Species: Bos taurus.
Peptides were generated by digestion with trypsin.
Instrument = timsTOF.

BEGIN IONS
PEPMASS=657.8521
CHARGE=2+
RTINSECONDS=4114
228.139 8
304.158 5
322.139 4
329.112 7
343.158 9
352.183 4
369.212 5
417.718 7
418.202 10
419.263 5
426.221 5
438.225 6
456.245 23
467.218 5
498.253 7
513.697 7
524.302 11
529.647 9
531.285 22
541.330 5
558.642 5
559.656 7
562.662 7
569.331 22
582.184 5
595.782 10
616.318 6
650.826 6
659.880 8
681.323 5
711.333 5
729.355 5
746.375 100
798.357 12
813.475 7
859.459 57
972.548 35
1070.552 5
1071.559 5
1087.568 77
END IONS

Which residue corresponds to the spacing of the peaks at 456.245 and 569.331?
The residue matching the gap of 113.086 is leucine or isoleucine (L/I), residue mass 113.084.

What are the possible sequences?
NLDLLSQLNER
ID confidence: 99%

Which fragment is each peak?
304.158 y2
418.202 y3
531.285 y4
746.375 y6
859.459 y7
972.548 y8
1087.568 y9
343.158 b3
456.245 b4
569.331 b5
729.355 y6-17
1070.552 y9-17
438.225 b4-18
541.330 a5
1071.559 y9-17 iso1